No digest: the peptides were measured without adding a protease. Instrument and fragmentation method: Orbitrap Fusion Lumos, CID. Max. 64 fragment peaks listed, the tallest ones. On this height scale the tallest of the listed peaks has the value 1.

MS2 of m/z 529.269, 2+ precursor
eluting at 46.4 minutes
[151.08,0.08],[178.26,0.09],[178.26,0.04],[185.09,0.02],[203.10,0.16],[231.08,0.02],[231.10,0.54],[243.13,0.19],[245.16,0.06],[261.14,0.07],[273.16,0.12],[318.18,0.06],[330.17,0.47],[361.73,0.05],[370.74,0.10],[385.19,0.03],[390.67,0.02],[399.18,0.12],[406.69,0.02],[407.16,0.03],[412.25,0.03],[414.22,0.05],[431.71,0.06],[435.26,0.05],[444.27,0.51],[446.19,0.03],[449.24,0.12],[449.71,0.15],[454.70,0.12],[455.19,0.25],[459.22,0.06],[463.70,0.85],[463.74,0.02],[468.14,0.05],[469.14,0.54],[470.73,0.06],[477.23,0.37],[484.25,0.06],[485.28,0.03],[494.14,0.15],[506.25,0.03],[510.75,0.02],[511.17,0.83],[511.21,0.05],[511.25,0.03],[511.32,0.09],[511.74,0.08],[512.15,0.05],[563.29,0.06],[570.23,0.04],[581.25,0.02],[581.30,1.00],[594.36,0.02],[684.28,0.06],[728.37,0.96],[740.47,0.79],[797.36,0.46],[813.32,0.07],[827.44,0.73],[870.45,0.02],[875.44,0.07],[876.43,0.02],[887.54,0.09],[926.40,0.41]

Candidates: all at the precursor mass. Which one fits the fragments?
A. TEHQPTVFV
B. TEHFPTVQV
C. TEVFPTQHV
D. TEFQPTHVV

C, that is, TEVFPTQHV.

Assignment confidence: secure, 99%
Peak labels:
mz,ion
203.10,a2
231.10,b2
330.17,b3
414.22,y7²⁺
449.24,a4
459.22,b4-H2O
470.73,b8²⁺
477.23,b4
484.25,y4
563.29,y5-H2O
581.30,y5
728.37,y6
827.44,y7